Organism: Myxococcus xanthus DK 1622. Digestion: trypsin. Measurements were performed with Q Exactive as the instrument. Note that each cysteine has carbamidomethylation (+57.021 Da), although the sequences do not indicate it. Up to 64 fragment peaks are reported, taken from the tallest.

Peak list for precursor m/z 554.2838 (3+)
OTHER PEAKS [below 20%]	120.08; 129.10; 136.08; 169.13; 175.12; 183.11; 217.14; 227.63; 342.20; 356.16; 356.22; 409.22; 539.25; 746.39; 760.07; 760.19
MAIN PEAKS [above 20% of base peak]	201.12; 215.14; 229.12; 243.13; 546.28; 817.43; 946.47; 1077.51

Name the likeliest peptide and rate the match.
DLLELMEATVHAYR - near certain, 99%

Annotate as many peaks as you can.
Imm-Y at 136.08, y1 at 175.12, a2 at 201.12, int(LE-CO) at 215.14, b2 at 229.12, int(LE) at 243.13, b3 at 342.20, int(LLE) at 356.22, y3 at 409.22, y4 at 546.28, y6 at 746.39, y7 at 817.43, y8 at 946.47, y9 at 1077.51

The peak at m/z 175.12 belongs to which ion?
It is y1 at m/z 175.12: the last residue (R), charge 1+.

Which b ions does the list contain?
b2 and b3.